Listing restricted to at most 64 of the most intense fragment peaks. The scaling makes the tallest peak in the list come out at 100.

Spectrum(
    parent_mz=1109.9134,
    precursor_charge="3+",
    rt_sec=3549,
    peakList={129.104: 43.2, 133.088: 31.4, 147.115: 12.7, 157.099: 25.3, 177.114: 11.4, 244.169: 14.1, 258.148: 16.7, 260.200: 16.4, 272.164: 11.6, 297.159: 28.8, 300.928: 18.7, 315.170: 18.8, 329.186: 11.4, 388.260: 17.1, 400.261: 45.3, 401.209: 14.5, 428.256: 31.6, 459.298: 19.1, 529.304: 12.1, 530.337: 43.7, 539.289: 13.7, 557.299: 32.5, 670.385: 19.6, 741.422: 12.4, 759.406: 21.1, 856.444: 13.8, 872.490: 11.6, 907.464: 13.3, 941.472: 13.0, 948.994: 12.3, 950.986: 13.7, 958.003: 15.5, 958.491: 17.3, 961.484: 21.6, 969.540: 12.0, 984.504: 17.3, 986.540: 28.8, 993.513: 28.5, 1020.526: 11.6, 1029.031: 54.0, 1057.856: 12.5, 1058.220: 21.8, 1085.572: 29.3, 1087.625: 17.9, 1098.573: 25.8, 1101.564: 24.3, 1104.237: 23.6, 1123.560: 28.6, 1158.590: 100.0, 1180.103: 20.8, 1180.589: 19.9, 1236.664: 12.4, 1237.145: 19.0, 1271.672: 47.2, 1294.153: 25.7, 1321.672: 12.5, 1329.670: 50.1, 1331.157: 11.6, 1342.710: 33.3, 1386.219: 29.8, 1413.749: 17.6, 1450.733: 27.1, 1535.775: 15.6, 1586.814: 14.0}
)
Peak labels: 147.12 -> y1; 260.20 -> y2; 388.26 -> y3; 459.30 -> y4; 530.34 -> y5; 759.41 -> y7; 872.49 -> y8; 986.54 -> y9; 1101.56 -> y10; 1158.59 -> y11; 1271.67 -> y12; 1342.71 -> y13; 1413.75 -> y14; 1123.56 -> y21^2; 1180.10 -> y22^2; 1294.15 -> y24^2; 1329.67 -> y25^2; 1386.22 -> y26^2; 1450.73 -> y27^2; 157.10 -> b2; 258.15 -> b3; 315.17 -> b4; 428.26 -> b5; 557.30 -> b6; 670.39 -> b7; 741.42 -> b8; 856.44 -> b9; 969.54 -> b10; 907.46 -> b17^2; 958.00 -> b18^2; 993.51 -> b19^2; 1029.03 -> b20^2; 1085.57 -> b21^2; 297.16 -> b4-H2O; 539.29 -> b6-H2O; 948.99 -> b18-H2O^2; 984.50 -> b19-H2O^2; 1020.53 -> b20-NH3^2; 129.10 -> a2; 400.26 -> a5; 529.30 -> a6; 1104.24 -> precursor-NH3^3; 272.16 -> internal-TGL; 401.21 -> internal-TGLE
Likeliest peptide: GVTGLELADILHIDHDNTAALGDNLNDAAQIK
Match confidence: firm, 99%
Modified residues: none | Chemical formula: C142H231N41O51 | Calculated monoisotopic mass: 3326.6743 Da | Intensity explained: 77% | Bonds covered: 24 of 31 | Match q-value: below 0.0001 | Protein: Cof-type HAD-IIB family hydrolase (KII88_07075, A0AB35G046) | Organism: Leuconostoc gelidum | Observed mass: 3326.718 Da

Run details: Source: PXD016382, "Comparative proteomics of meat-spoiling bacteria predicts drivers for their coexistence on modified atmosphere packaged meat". The sample: material: bacterial cells; medium: meat simulation medium; time: exponential growth phase. Proteolysis: trypsin. Instrument used: Q Exactive HF-X. Fragmentation used: HCD.